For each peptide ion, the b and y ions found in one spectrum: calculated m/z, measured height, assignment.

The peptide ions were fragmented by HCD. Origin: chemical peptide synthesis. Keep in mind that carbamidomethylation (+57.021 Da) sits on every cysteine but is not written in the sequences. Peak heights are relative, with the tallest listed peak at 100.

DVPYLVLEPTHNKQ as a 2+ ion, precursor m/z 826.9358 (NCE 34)
-----
> (147.0764,19) <y1>
> (215.1026,13) <b2>
> (275.1714,9) <y2>
> (312.1554,25) <b3>
> (389.2143,12) <y3>
> (475.2187,15) <b4>
> (526.2732,28) <y4>
> (588.3028,24) <b5>
> (589.8300,3) <y10(2+)>
> (627.3209,7) <y5>
> (671.3617,4) <y11(2+)>
> (687.3712,7) <b6>
> (719.8881,23) <y12(2+)>
> (724.3737,100) <y6>
> (853.4163,25) <y7>
> (966.5003,58) <y8>
> (1065.5687,49) <y9>
> (1178.6528,29) <y10>
> (1341.7162,10) <y11>
> (1438.7689,5) <y12>
-----

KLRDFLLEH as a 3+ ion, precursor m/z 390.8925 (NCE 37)
-----
> (156.0768,100) <y1>
> (199.6053,1) <y3(2+)>
> (199.6473,1) <b3(2+)>
> (257.1608,1) <b4(2+)>
> (285.1194,11) <y2>
> (330.6950,1) <b5(2+)>
> (387.2371,1) <b6(2+)>
> (398.2034,6) <y3>
> (398.2874,1) <b3>
> (465.2456,1) <y7(2+)>
> (511.2875,1) <y4>
> (513.3143,3) <b4>
> (521.7877,3) <y8(2+)>
> (658.3559,1) <y5>
> (660.3828,2) <b5>
> (773.4669,2) <b6>
> (886.5509,1) <b7>
-----

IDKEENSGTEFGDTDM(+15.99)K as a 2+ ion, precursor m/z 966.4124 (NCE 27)
-----
> (147.1128,10) <y1>
> (229.1183,8) <b2>
> (294.1482,100) <y2>
> (357.2133,19) <b3>
> (409.1751,16) <y3>
> (486.2558,54) <b4>
> (510.2228,60) <y4>
> (615.2985,37) <b5>
> (625.2498,11) <y5>
> (682.2712,54) <y6>
> (729.3414,30) <b6>
> (816.3734,24) <b7>
> (829.3397,49) <y7>
> (852.3569,70) <y15(2+)>
> (909.8704,21) <y16(2+)>
> (958.3823,45) <y8>
> (974.4425,10) <b9>
> (1059.4299,18) <y9>
> (1103.4851,19) <b10>
> (1116.4514,39) <y10>
> (1203.4834,37) <y11>
> (1250.5536,26) <b11>
> (1317.5264,46) <y12>
> (1422.6019,37) <b13>
> (1446.5690,26) <y13>
> (1575.6116,24) <y14>
> (1638.6765,46) <b15>
-----

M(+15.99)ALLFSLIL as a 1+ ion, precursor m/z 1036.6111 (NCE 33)
-----
> (219.0798,46) <b2>
> (245.1860,5) <y2>
> (332.1638,100) <b3>
> (445.2479,25) <b4>
> (592.3163,6) <b5>
> (679.3484,8) <b6>
> (792.4324,2) <b7>
-----

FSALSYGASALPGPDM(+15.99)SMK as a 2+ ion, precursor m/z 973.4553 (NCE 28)
-----
> (306.1448,7) <b3>
> (506.2609,2) <b5>
> (781.3219,3) <y7>
> (797.3828,3) <b8>
> (878.3746,100) <y8>
> (955.4520,12) <b10>
> (991.4587,13) <y9>
> (1062.4958,9) <y10>
> (1068.5360,4) <b11>
> (1149.5278,11) <y11>
> (1220.5649,8) <y12>
> (1277.5864,18) <y13>
> (1440.6498,8) <y14>
> (1527.6818,7) <y15>
-----

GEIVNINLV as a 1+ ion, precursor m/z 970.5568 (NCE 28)
-----
> (187.0713,11) <b2>
> (231.1703,4) <y2>
> (300.1554,92) <b3>
> (345.2133,12) <y3>
> (399.2238,40) <b4>
> (458.2973,6) <y4>
> (513.2667,57) <b5>
> (572.3402,10) <y5>
> (626.3508,100) <b6>
> (671.4086,5) <y6>
> (740.3937,39) <b7>
> (853.4778,76) <b8>
-----

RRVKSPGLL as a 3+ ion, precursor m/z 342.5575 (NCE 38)
-----
> (132.1019,100) <y1>
> (157.1084,12) <b2(2+)>
> (206.6426,2) <b3(2+)>
> (245.1860,4) <y2>
> (270.6901,18) <b4(2+)>
> (313.2095,8) <b2>
> (314.2061,12) <b5(2+)>
> (362.7325,12) <b6(2+)>
> (391.2432,99) <b7(2+)>
> (412.2779,25) <b3>
> (447.7852,9) <b8(2+)>
> (540.3729,8) <b4>
> (627.4049,2) <b5>
> (724.4576,1) <b6>
> (781.4791,18) <b7>
-----

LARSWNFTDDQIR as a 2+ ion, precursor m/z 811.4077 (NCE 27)
-----
> (175.1190,27) <y1>
> (341.2296,13) <b3>
> (416.2616,93) <y3>
> (531.2885,98) <y4>
> (667.8098,9) <b11(2+)>
> (747.3632,10) <y6>
> (754.8657,8) <y12(2+)>
> (875.4523,9) <b7>
> (894.4316,11) <y7>
> (976.4999,8) <b8>
> (1008.4745,13) <y8>
> (1091.5269,100) <b9>
> (1194.5538,11) <y9>
> (1206.5538,84) <b10>
> (1281.5858,21) <y10>
> (1334.6124,8) <b11>
> (1447.6964,21) <b12>
-----

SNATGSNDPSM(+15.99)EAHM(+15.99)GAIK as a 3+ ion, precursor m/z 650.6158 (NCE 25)
-----
> (202.0822,61) <b2>
> (273.1194,26) <b3>
> (374.1670,13) <b4>
> (510.2361,2) <y9(2+)>
> (602.2784,35) <y11(2+)>
> (659.7919,10) <y12(2+)>
> (716.8134,12) <y13(2+)>
> (760.3294,23) <y14(2+)>
> (788.8401,100) <y15(2+)>
> (839.3640,75) <y16(2+)>
> (874.8826,55) <y17(2+)>
> (1203.5497,6) <y11>
-----

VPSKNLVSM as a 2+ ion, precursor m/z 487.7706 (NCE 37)
-----
> (150.0583,100) <y1>
> (197.1284,9) <b2>
> (237.0903,93) <y2>
> (320.1949,6) <b6(2+)>
> (336.1588,3) <y3>
> (412.2554,3) <b4>
> (438.2364,13) <y8(2+)>
> (526.2984,10) <b5>
> (639.3824,55) <b6>
> (738.4509,8) <b7>
> (778.4128,16) <y7>
> (875.4655,9) <y8>
-----

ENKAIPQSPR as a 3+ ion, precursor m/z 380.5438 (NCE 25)
-----
> (136.5895,1) <y2(2+)>
> (175.1190,7) <y1>
> (180.1055,1) <y3(2+)>
> (222.1161,1) <b4(2+)>
> (244.0928,1) <b2>
> (272.1717,15) <y2>
> (278.6581,1) <b5(2+)>
> (292.6612,100) <y5(2+)>
> (349.2032,1) <y6(2+)>
> (359.2037,60) <y3>
> (372.1878,7) <b3>
> (443.2249,24) <b4>
> (448.7693,3) <y8(2+)>
> (487.2623,46) <y4>
> (505.7907,2) <y9(2+)>
> (556.3090,16) <b5>
> (584.3151,85) <y5>
> (653.3617,2) <b6>
> (697.3992,1) <y6>
> (768.4363,1) <y7>
-----

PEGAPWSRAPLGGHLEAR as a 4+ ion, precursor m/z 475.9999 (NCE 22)
-----
> (175.1190,2) <y1>
> (227.1026,24) <b2>
> (244.6450,1) <y4(2+)>
> (246.1561,9) <y2>
> (284.1241,2) <b3>
> (313.1745,7) <y5(2+)>
> (341.6852,2) <y6(2+)>
> (355.1612,7) <b4>
> (370.1959,2) <y7(2+)>
> (375.1987,12) <y3>
> (441.2169,1) <b8(2+)>
> (471.9056,29) <b14(3+)>
> (475.2643,3) <y9(2+)>
> (488.2827,22) <y4>
> (509.6003,4) <b15(3+)>
> (516.2794,65) <y14(3+)>
> (539.9584,6) <y15(3+)>
> (552.6145,9) <b16(3+)>
> (558.9656,100) <y16(3+)>
> (601.9798,55) <y17(3+)>
> (632.3495,3) <y12(2+)>
> (638.8253,7) <b13(2+)>
> (707.3547,2) <b14(2+)>
> (725.3891,3) <y13(2+)>
> (739.3846,2) <y7>
> (773.9155,8) <y14(2+)>
-----